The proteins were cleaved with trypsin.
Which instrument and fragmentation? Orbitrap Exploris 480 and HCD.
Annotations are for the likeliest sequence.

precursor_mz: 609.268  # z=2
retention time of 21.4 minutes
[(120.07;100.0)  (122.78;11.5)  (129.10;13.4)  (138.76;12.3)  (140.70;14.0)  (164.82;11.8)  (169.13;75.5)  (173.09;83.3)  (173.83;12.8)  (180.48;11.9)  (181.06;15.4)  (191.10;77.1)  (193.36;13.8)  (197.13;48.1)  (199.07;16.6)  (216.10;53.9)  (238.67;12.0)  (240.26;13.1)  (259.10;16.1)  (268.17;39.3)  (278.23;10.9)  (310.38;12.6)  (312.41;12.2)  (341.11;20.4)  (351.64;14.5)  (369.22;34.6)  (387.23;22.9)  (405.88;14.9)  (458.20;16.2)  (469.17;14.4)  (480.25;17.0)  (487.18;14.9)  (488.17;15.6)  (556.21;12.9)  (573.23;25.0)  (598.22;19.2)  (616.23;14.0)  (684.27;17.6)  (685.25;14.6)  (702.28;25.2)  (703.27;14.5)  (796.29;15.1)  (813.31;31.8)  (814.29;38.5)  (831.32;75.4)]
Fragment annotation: y1 at 120.07 | y2-H2O at 173.09 | y2 at 191.10 | int PV-CO at 169.13 | b7 at 831.32 | b2 at 216.10 | int PV at 197.13 | int PVA at 268.17 | b7-NH3 at 814.29 | y4-H2O at 369.22 | b7-H2O at 813.31 | b6 at 702.28 | b5 at 573.23 | y4 at 387.23 | b6-H2O at 684.27 | b2-NH3 at 199.07 | b4 at 458.20 | int EE at 259.10 | int NDEE at 488.17 | int QNDE at 487.18 | b6-NH3 at 685.25
Peptide candidates:
1) SQQNDEEPVAT (almost certain, 99%)
Chemical formula: C48H76N14O23
Calculated mass: 1216.5208 Da
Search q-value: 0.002
Measured neutral mass: 1216.521 Da
Peptide ends: one end was not made by the enzyme
Order not shown by the fragments: S1-Q2, Q3-N4, P8-V9